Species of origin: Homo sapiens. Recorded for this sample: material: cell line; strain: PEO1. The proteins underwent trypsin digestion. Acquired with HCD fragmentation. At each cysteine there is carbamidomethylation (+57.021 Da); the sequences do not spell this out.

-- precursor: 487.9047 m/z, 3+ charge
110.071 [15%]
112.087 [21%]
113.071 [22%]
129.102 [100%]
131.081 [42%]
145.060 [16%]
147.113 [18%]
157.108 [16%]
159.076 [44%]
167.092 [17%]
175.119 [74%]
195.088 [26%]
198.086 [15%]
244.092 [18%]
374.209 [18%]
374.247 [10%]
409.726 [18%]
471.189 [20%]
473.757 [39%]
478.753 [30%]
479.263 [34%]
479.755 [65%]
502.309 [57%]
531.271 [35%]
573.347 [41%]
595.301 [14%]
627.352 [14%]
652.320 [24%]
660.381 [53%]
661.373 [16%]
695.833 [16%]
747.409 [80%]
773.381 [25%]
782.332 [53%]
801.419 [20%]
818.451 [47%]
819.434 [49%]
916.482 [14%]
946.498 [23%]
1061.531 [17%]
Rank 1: ASGGQDGAASSAGAAKR [99%]
Share of listed intensity explained: 59%
Cleavages seen: 12 of 16
Protein's organism: Homo sapiens
Matched peaks: 112.09 (R-17 immonium), 131.08 (a2), 145.06 (int. SG), 157.11 (y1-18), 159.08 (b2), 175.12 (y1), 198.09 (b3-18), 244.09 (int. QD), 374.21 (y8(2+)), 374.25 (y3), 409.73 (y9(2+)), 473.76 (y11(2+)), 502.31 (y5), 531.27 (y12(2+)), 573.35 (y6), 595.30 (y13(2+)), 652.32 (y15(2+)), 660.38 (y7), 695.83 (y16(2+)), 747.41 (y8), 801.42 (y9-17), 818.45 (y9), 946.50 (y11), 1061.53 (y12)